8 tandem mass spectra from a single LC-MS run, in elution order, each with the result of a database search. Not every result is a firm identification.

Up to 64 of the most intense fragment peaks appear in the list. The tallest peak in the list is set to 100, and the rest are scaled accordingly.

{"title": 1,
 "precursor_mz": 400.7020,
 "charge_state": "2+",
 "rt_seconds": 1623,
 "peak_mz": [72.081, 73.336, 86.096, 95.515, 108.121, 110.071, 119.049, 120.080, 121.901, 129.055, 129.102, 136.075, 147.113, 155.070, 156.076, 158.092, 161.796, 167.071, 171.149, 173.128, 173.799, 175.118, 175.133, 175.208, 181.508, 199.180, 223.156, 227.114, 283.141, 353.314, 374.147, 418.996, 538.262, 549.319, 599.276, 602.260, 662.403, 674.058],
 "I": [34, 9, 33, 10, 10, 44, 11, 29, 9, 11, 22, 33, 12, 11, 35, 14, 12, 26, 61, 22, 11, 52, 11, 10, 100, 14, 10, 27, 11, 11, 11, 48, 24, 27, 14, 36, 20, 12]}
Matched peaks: -
Peptide candidates: no confident match

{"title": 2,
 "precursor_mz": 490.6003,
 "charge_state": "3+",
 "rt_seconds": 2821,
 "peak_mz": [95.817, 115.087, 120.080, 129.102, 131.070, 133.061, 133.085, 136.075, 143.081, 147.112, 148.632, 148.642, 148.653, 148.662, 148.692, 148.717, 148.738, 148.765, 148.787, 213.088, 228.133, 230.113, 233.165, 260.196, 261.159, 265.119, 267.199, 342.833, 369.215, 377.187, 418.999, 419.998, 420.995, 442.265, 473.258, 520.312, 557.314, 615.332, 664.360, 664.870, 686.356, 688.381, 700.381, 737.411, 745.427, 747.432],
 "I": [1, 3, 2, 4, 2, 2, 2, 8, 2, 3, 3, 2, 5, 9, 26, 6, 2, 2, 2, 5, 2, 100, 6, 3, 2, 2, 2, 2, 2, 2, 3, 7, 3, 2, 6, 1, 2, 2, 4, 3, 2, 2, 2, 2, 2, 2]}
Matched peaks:
147.112,y1
260.196,y2
615.332,y5
557.314,y9 2+
664.360,y11 2+
143.081,b2
129.102,y1-H2O
115.087,a2
230.113,a3
Peptide candidates:
1. AADVEQLKPEEIK | tentative

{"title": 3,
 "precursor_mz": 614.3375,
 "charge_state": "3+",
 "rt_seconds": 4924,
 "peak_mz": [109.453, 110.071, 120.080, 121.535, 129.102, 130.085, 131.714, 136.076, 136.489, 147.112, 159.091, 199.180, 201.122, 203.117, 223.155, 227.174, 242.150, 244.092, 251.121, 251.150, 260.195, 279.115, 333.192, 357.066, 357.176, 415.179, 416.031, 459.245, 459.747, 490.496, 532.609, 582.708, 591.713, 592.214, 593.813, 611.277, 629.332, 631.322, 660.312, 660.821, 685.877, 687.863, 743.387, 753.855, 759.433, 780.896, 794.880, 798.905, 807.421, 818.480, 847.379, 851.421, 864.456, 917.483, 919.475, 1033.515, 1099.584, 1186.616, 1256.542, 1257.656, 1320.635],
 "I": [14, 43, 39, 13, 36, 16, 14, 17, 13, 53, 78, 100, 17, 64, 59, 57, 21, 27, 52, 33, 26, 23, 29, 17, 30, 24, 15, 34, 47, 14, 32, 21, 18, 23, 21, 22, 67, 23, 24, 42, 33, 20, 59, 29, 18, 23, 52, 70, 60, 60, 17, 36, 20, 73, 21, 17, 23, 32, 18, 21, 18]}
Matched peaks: -
Peptide candidates: no confident match

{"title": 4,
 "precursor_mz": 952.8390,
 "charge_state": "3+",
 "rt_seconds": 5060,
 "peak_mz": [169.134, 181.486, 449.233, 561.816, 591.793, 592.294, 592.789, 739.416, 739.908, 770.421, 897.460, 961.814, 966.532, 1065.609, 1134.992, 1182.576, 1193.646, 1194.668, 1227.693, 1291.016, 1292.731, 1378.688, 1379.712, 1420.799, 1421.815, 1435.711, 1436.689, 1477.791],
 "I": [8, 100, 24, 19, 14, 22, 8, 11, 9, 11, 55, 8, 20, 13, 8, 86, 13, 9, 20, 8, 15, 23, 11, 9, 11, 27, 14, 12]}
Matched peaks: -
Peptide candidates: unidentified
A peptide near this m/z would explain some peaks: KAVQGGGATPVVGAVQGPVPGMPPMTQAPR (3+), giving y8 897.460, b11 966.532, b12 1065.609, y11 1182.576, b15 1292.731, y13 1378.688, b16 1420.799, y14 1435.711

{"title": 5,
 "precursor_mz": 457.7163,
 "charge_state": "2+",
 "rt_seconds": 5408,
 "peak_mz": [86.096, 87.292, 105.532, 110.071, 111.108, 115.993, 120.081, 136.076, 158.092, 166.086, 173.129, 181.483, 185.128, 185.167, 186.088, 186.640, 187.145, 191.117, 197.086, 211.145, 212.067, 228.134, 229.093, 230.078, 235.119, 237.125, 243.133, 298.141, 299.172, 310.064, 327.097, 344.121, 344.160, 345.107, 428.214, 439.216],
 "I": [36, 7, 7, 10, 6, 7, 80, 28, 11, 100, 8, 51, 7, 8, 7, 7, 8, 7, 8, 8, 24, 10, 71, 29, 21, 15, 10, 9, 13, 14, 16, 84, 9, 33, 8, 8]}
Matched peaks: -
Peptide candidates: no confident match

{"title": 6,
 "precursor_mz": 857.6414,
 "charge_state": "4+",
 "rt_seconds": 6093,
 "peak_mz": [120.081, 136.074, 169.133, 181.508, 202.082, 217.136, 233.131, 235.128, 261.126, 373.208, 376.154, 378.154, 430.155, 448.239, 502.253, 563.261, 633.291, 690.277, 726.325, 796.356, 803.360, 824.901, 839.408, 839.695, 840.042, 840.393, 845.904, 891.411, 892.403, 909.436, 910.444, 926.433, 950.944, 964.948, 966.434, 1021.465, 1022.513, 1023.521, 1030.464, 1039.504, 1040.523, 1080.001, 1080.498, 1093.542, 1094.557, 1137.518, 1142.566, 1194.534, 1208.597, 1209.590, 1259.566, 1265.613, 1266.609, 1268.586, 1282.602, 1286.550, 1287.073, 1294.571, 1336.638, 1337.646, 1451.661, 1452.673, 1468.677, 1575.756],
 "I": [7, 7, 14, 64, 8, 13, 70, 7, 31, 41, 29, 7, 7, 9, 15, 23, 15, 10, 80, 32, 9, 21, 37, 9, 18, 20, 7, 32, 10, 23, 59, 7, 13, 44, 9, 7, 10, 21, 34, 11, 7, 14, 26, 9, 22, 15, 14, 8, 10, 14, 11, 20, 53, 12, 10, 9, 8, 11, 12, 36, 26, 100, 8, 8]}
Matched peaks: -
Peptide candidates: unassigned
A peptide near this m/z would explain some peaks: M(+15.99)IDAGDALIYMEPEK (2+), giving b2 261.126, y3 373.208, b3 376.154, y4 502.253, y5 633.291, b7 690.277, y6 796.356, b8 803.360, y7 909.436, y11 1265.613, y12 1336.638

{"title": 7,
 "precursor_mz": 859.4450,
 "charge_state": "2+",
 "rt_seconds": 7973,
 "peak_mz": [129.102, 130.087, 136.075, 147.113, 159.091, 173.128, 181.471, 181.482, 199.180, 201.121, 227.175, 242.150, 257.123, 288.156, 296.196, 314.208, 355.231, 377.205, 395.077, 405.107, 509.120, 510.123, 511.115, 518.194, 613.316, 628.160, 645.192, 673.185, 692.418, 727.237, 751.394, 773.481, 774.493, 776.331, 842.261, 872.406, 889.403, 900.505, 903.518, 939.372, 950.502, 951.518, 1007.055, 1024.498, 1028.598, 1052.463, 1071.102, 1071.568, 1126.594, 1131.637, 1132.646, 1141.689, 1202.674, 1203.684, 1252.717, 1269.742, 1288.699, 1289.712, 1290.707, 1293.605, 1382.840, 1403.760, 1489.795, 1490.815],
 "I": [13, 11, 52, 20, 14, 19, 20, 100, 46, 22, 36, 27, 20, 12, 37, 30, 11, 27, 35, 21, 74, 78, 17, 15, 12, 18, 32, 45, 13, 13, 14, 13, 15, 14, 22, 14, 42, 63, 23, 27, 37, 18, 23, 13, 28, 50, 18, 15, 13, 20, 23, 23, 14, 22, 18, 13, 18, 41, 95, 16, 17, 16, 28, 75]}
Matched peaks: -
Peptide candidates: unknown
A peptide near this m/z would explain some peaks: ILQM(+15.99)EEEYIQQLC(+57.02)EDIIQLKPDVVITEK (4+), giving y1 147.113, b2 227.175, b3 355.231, y3 377.205, b7 889.403, y8 900.505, y9 1028.598, b8 1052.463, y10 1141.689, y11 1269.742, b10 1293.605

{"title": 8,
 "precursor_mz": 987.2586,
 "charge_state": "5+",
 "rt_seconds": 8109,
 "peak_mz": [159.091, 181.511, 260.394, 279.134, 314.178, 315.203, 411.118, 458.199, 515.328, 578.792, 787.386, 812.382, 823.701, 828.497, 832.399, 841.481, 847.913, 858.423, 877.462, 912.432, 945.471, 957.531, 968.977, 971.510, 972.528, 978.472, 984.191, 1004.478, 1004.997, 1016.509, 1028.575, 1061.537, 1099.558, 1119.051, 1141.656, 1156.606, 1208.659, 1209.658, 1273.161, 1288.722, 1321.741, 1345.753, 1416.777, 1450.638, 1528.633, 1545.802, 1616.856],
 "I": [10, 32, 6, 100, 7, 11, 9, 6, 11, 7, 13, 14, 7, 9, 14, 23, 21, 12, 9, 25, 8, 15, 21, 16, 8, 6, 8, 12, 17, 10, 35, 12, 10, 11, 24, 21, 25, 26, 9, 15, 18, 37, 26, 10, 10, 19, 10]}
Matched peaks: -
Peptide candidates: not identified

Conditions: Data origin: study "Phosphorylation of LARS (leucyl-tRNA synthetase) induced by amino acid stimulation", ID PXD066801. The sample under study is from Homo sapiens. The study asks which post-translational modifications leucyl-tRNA synthetase (LARS) acquires when cells are stimulated with amino acids, linked to its lysosomal, mTORC1-activating role. FLAG-tagged LARS expressed in HEK293T cells was affinity-purified after 24 h amino acid starvation or after 1 h amino acid restimulation, and the LARS gel band was analysed for phosphorylation. Experimental condition: strain: HEK293T; material: cells; genotype: overexpression of FLAG-tagged LARS; extract: anti-FLAG affinity purification, in-gel digest of LARS band. Proteolysis: trypsin. Run on Orbitrap Eclipse.